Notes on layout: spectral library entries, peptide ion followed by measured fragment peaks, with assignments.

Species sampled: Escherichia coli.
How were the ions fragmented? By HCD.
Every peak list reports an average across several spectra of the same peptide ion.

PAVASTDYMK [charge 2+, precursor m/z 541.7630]
985.454/57 (y(9)),
914.419/82 (y(8)),
815.351/75 (y(7)),
797.344/3 (y(7)-H2O),
744.315/36 (y(6)),
669.253/4,
657.288/8 (y(5)),
642.302/11 (b(7)),
556.238/7 (y(4)),
538.208/6,
532.756/3 (precursor-H2O 2+),
510.214/4,
504.273/8,
474.216/3,
441.212/21 (y(3)),
403.228/4,
375.148/6 (int ASTD),
372.220/8,
339.199/9 (b(4)),
311.205/4 (a(4)),
301.184/7,
278.150/12 (y(2)),
268.163/30 (b(3)),
244.163/7,
242.149/2 (int AVA),
240.133/3,
215.137/7,
197.127/3,
178.324/15,
178.309/13,
175.117/5,
169.113/6,
169.095/100 (b(2)),
147.111/12 (y(1)),
143.117/4,
141.114/4,
141.100/59 (a(2)),
136.074/6 (Imm-Y),
130.085/6 (y(1)-NH3),
129.101/7 (y(1)-H2O),
120.080/4,
110.070/2
Match confidence: 99%

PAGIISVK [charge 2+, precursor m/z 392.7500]
733.400/8,
687.440/100 (y(7)),
684.403/9,
616.403/73 (y(6)),
571.320/26,
559.379/4 (y(5)),
539.318/8 (b(6)),
521.308/5 (b(6)-H2O),
458.236/12,
452.287/12 (b(5)),
446.298/19 (y(4)),
442.267/5,
441.211/7,
426.234/6,
410.239/11,
408.224/5,
371.229/6 (int GIIS),
355.233/5 (int AGII),
353.219/9,
343.209/58,
339.203/26 (b(4)),
333.214/30 (y(3)),
311.208/18 (a(4)),
311.172/5,
284.198/6 (int GII),
272.172/12,
246.182/13 (y(2)),
245.165/33,
242.150/9 (int AGI),
226.119/21 (b(3)),
213.160/16,
201.123/8 (int IS),
201.087/9,
199.181/12,
185.165/38,
183.113/5 (int IS-H2O),
175.119/32,
173.092/9,
171.113/9 (int GI),
169.133/6,
169.097/41 (b(2)),
166.087/16,
159.092/11,
147.113/57 (y(1)),
143.118/20 (int GI-CO),
141.102/78 (a(2)),
136.076/18,
134.993/7,
130.086/37 (y(1)-NH3),
129.102/59 (y(1)-H2O),
120.081/30,
110.072/17
Match confidence: 99%

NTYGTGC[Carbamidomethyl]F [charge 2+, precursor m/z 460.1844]
734.349/13,
577.228/2 (b(6)-NH3),
576.241/3 (b(6)-H2O),
546.288/7,
519.220/3 (b(5)-H2O),
436.183/2 (b(4)),
417.245/5,
396.188/2,
379.160/5 (b(3)),
378.177/2,
376.128/2 (int GTGC[Carbamidomethyl]),
361.150/6 (b(3)-H2O),
333.156/2,
326.116/7 (y(2)),
318.111/3,
309.090/4,
308.106/2 (y(2)-H2O),
304.129/3,
280.111/2,
263.085/4,
242.150/7,
235.119/10,
233.124/3,
218.059/8,
216.098/15 (b(2)),
215.114/3,
201.033/2,
198.087/6 (b(2)-H2O),
190.064/2,
189.069/2,
188.103/12 (a(2)),
185.128/14,
183.149/10,
175.119/12,
171.113/5,
171.076/7,
166.086/70 (y(1)),
161.074/2,
158.092/3,
157.133/61,
150.058/6,
143.118/3,
143.081/6,
136.076/18 (Imm-Y),
133.043/29 (Imm-C(cam)),
131.049/2,
129.102/3,
129.066/4,
120.081/100 (Imm-F),
116.017/20,
113.071/3,
110.072/9,
104.053/5,
101.071/6,
88.040/3,
88.022/4,
87.056/5 (a(1)),
86.097/72,
84.081/2,
84.045/10,
75.056/8,
74.061/15 (Imm-T),
72.081/6,
70.066/25
Match confidence: 99%